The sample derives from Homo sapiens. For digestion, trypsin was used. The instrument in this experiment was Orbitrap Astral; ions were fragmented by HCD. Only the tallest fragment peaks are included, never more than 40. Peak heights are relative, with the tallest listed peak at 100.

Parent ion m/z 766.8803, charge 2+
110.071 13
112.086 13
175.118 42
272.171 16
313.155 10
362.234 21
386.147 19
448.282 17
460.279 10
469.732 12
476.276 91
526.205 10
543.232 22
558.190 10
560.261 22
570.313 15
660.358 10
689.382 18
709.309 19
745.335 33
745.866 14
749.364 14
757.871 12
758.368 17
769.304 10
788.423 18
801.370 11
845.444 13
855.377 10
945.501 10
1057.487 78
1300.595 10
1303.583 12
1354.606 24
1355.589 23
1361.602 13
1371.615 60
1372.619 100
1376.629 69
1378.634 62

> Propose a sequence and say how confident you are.
[+304.2071]-GNPSQGQPC[+57.0215]QR
How sure: 99%

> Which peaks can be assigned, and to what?
* 175.118 = y1+
* 560.261 = y4+
* 745.335 = y6+
* 1057.487 = y9+
* 362.234 = b1+
* 476.276 = b2+
* 660.358 = b4+
* 788.423 = b5+
* 845.444 = b6+
* 543.232 = y4-NH3+
* 448.282 = a2+
* 757.871 = prec-H2O++
* 758.368 = prec-NH3++
* 386.147 = internal QPC[+57.0215]
* 112.086 = imm(R-NH3)

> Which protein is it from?
Basement membrane-specific heparan sulfate proteoglycan core protein (HSPG2, P98160), residues 1255 to 1265.

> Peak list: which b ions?
b1, b2, b4, b5 and b6.

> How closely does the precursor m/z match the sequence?
-1.7 ppm, based on a calculated m/z of 766.8816.